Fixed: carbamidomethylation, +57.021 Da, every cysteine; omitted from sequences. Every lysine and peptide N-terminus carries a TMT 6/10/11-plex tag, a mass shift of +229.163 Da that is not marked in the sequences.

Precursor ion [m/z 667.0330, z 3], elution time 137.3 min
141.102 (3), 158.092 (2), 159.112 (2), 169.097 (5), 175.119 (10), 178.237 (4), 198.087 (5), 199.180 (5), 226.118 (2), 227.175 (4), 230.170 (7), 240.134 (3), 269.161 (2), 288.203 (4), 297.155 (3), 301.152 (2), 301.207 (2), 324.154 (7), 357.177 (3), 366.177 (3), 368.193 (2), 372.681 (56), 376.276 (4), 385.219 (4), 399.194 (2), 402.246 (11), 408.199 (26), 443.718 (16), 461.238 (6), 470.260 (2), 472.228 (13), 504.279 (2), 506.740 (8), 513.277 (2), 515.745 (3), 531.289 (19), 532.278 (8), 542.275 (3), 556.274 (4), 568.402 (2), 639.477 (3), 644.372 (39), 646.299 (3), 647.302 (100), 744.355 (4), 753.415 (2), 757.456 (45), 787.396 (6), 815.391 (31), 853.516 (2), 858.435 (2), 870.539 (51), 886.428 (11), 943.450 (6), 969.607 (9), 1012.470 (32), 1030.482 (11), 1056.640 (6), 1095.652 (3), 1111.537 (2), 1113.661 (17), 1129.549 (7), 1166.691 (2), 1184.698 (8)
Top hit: ACADPAAGSVILLENLR, 0.99
Modifications: only the fixed ones; Molecular formula: C83[13C]4H148N23[15N]O27S; Theoretical neutral mass: 1998.0771 Da; Error: +0.0 ppm; Share of listed intensity explained: 74%; Cleavages seen: 16 of 16; Organism: Felis catus; Precursor neutral mass: 1998.077 Da
Annotated peaks: 141.102 internal-PA-CO | 158.092 y1-NH3 | 169.097 internal-PA | 175.119 y1 | 199.180 internal-IL-CO | 227.175 internal-IL | 230.170 tag ion | 240.134 internal-PAA | 288.203 y2 | 297.155 internal-PAAG | 301.207 b1 | 357.177 internal-LEN | 385.219 y3-NH3 | 402.246 y3 | 461.238 b2 | 470.260 internal-LLEN | 504.279 a3 | 513.277 y4-H2O | 531.289 y4 | 532.278 b3 | 644.372 y5 | 647.302 b4 | 744.355 b5 | 757.456 y6 | 787.396 a6 | 815.391 b6 | 853.516 y7-NH3 | 858.435 a7 | 870.539 y7 | 886.428 b7 | 943.450 b8 | 969.607 y8 | 1012.470 b9-H2O | 1030.482 b9 | 1056.640 y9 | 1095.652 y10-H2O | 1111.537 b10-H2O | 1113.661 y10 | 1129.549 b10 | 1166.691 y11-H2O | 1184.698 y11

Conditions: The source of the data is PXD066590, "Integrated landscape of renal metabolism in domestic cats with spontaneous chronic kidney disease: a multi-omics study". The sample was prepared from Felis catus. Conditions of this sample: material: kidney medulla. Peptides were generated by digestion with trypsin. Instrument for these spectra: Orbitrap Fusion Lumos.